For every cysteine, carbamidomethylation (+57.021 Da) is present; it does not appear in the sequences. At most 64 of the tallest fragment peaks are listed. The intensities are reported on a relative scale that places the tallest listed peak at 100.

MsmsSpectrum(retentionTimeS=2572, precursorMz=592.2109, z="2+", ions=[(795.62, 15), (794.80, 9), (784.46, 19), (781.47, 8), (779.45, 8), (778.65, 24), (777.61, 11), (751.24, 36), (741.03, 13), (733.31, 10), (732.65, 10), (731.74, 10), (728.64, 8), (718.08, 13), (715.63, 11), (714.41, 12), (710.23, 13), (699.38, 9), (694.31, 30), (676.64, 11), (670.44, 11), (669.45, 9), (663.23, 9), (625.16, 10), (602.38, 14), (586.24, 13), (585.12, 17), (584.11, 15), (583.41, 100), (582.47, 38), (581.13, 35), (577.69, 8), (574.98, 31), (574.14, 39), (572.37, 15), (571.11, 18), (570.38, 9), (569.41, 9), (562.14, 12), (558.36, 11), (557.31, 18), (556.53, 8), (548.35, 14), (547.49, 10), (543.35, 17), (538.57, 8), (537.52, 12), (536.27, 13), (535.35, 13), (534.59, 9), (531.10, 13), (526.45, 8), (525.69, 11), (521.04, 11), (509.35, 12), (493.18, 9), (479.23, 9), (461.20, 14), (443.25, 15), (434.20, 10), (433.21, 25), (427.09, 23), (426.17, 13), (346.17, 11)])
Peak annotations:
m/z 433.21: y4
m/z 434.20: y4 isotope
m/z 493.18: a4
m/z 521.04: b4
m/z 562.14: y5
m/z 583.41: precursor-H2O++
m/z 663.23: y6
m/z 751.24: b6
Candidates:
#1 CDMNTENGGW, probability 0.90
Formula: C46H66N14O19S2
Theoretical neutral mass: 1182.4070 Da
Bond coverage: 3 of 9
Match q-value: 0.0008
Protein's organism: Homo sapiens
Observed mass: 1182.407 Da

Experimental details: Species of origin: Homo sapiens. Digested with chymotrypsin. The method of fragmentation was CID. Expect fragment mass errors of up to 0.5 m/z.